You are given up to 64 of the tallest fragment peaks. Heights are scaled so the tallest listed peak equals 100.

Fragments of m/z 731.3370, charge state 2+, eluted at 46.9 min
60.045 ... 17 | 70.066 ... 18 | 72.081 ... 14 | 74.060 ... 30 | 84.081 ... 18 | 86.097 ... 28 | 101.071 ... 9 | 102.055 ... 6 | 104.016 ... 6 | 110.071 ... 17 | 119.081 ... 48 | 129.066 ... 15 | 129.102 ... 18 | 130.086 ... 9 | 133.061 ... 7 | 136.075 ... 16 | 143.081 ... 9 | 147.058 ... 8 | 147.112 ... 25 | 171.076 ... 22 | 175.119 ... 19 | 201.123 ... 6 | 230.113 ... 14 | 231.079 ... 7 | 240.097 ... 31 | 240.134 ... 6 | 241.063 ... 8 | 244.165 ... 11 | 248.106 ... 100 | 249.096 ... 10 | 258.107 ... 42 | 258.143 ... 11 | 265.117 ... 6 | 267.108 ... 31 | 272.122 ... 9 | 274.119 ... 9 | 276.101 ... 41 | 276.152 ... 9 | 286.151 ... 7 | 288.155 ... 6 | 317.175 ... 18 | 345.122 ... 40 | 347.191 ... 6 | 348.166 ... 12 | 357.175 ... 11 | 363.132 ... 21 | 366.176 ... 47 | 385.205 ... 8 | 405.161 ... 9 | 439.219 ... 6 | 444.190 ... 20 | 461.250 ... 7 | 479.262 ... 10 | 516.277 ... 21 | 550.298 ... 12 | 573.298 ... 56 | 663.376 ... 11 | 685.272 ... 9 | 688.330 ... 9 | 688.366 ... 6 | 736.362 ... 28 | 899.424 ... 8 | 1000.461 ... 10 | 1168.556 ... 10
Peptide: TC(+71.04)SVTYYGPSGQK
Certainty: 0.99
Mods: propionamide on C2
Calculated monoisotopic mass: 1460.6606 Da
Error: -0.8 ppm
Intensity explained: 49%
Organism: Homo sapiens
Precursor neutral mass: 1460.659 Da
Termini: one end was not made by the enzyme
Explained peaks: 60.05 is imm(S), 70.07 is imm(P), 72.08 is imm(V), 74.06 is a1, 84.08 is imm(K-NH3), 101.07 is imm(Q), 129.10 is y1-H2O, 130.09 is y1-NH3, 136.08 is imm(Y), 147.11 is y1, 201.12 is int. VT, 248.11 is a2, 258.14 is y2-NH3, 265.12 is int. TY, 276.10 is b2, 288.16 is int. SVT, 345.12 is b3-H2O, 363.13 is b3, 444.19 is b4-H2O, 516.28 is y5, 573.30 is y6, 736.36 is y7, 899.42 is y8, 1168.56 is y11-H2O

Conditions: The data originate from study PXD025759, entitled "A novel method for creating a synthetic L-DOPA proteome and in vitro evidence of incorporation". Species sampled: Homo sapiens. The sample: strain: SH-SY5Y; material: cell lysate tryptic digest (pooled, untreated cells); treatment: none (unconverted control digest); dose: none. The proteins underwent trypsin digestion. Acquired on Q Exactive.